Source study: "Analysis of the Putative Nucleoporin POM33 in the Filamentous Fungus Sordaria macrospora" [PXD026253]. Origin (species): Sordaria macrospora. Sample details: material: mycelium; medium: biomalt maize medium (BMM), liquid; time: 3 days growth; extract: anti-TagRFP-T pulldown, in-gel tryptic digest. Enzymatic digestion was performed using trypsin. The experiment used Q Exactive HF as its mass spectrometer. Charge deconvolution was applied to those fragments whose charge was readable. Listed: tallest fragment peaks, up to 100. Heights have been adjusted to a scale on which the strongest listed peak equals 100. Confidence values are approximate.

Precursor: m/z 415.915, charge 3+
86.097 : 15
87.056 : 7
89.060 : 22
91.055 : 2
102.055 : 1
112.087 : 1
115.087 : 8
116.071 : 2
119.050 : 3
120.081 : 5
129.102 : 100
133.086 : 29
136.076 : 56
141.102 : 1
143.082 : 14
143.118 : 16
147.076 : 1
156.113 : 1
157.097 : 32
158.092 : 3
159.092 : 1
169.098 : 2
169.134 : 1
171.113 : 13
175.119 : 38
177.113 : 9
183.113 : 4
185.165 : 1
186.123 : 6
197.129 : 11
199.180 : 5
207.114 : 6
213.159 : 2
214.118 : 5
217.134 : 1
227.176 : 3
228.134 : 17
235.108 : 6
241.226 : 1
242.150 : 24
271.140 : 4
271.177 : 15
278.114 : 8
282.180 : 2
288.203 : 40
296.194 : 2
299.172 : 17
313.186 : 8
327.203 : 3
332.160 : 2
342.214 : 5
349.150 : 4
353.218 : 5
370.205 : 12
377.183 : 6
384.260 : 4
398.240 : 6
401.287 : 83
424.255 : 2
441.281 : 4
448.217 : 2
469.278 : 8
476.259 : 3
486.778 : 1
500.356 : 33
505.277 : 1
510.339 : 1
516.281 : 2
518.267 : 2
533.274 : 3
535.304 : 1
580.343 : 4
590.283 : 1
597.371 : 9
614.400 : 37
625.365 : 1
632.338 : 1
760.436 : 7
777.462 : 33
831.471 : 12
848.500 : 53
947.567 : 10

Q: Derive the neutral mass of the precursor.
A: Evaluating 3 × (m/z − 1.00728) gives 1244.723 Da.

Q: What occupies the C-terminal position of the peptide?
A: Arginine, written R.

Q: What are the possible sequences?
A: GVAAVAYNVLLR
Confidence: almost certain
Other possibilities: none close

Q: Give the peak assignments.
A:
mz,ion
175.119,y1 +R
288.203,y2 +L
401.287,y3 +L
500.356,y4 +V
614.400,y5 +N
777.462,y6 +Y
848.500,y7 +A
947.567,y8 +V
157.097,b2 +GV
228.134,b3 +A
299.172,b4 +A
398.240,b5 +V
469.278,b6 +A
632.338,b7 +Y
158.092,y1-NH3
271.177,y2-NH3
384.260,y3-NH3
597.371,y5-NH3
760.436,y6-NH3
831.471,y7-NH3
129.102,a2
441.281,a6
115.087,int AA-CO
143.082,int AA
143.118,int VA-CO
171.113,int VA
185.165,int VL-CO
186.123,int NV-CO
199.180,int LL-CO
207.114,int AY-CO
213.159,int VL
214.118,int NV
227.176,int LL
235.108,int AY
242.150,int VAA
278.114,int YN
313.186,int AAVA
327.203,int NVL
349.150,int AYN
377.183,int YNV
448.217,int VAYN
86.097,imm L/I
87.056,imm N
112.087,imm R-NH3
136.076,imm Y